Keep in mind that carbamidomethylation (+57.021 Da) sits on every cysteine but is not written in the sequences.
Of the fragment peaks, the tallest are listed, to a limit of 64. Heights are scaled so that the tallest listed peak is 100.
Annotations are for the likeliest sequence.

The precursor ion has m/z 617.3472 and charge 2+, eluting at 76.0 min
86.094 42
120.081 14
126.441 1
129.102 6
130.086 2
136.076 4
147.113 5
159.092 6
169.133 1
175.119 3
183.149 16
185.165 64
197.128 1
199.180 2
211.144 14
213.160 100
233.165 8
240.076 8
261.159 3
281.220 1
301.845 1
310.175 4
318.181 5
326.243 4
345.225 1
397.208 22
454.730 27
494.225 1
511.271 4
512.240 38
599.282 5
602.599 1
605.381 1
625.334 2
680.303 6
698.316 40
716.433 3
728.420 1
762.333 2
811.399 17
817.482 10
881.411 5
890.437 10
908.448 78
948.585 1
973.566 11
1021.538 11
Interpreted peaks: y1 at 147.11; y2 at 310.18; y3 at 397.21; y4 at 512.24; y5 at 698.32; y6 at 811.40; y7 at 908.45; y7++ at 454.73; y8 at 1021.54; y8++ at 511.27; b2 at 213.16; b3 at 326.24; y1-H2O at 129.10; y1-NH3 at 130.09; y4-H2O at 494.23; y5-H2O at 680.30; y7-H2O at 890.44; a2 at 185.17; internal LP-CO at 183.15; internal LP at 211.14; internal PLWN(+0.98)S at 599.28; imm. Y at 136.08; imm. W at 159.09
Peptide call: VLLPLWN(+0.98)SYK (high, 99%)
Calculated monoisotopic mass: 1232.6805 Da | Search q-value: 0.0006 | Species: Sordaria macrospora | Observed mass: 1232.680 Da | Residues the ladder does not order: V1-L2

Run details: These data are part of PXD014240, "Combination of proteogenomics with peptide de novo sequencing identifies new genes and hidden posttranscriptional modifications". The sample analysed here came from Sordaria macrospora. Conditions of this sample: strain: R19027 (wild type); genotype: wild type; genome: PRJNA391581; material: mycelium; time: 7 days; medium: BMM liquid medium; method: trypsin digestion, pH 8. The digestion used trypsin.